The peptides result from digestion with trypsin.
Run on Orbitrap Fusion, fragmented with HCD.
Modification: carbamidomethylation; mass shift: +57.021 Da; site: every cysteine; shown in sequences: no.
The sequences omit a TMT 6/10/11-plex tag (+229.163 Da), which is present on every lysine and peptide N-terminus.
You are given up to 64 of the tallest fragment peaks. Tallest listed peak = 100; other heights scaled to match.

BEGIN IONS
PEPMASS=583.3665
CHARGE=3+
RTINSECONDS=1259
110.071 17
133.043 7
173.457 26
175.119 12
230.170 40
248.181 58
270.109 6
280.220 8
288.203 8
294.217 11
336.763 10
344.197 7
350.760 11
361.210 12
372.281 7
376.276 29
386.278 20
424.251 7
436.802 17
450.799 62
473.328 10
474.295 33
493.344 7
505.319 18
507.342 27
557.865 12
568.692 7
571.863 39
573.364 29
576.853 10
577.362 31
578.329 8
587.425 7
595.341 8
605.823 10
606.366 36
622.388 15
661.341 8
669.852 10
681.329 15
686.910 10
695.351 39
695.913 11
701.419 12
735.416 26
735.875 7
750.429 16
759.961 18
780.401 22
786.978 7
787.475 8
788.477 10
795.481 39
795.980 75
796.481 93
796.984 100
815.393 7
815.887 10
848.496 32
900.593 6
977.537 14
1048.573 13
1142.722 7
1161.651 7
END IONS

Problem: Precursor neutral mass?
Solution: 1747.078 Da, obtained as 3 × (m/z − 1.00728).

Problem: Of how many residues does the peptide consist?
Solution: 9 residues long.

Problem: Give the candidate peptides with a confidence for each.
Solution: KIAELETEK
Certainty: 99%

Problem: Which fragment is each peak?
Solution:
ion	m/z
tag ion	230.17
b1^2	294.22
b2^2	350.76
y1	376.28
b3^2	386.28
b4^2	450.80
y2	505.32
b5^2	507.34
b6^2	571.86
parent-H2O^3	577.36
b1	587.43
y3	606.37
b7^2	622.39
b8^2	686.91
y4	735.42
y5	848.50
b4	900.59
y6	977.54
y7	1048.57
b6	1142.72
y8	1161.65

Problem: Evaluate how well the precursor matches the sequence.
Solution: Referenced to the computed m/z of 583.3639, the error is +4.4 ppm.

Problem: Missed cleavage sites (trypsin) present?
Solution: 1 altogether: after K1.

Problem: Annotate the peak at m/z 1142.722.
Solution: The annotation at m/z 1142.722 is b6, which stands for the first 6 residues (KIAELE), charge 1+.

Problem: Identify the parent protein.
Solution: Axonemal dynein light intermediate polypeptide 1 (DNALI1, O14645), residues 192 to 200.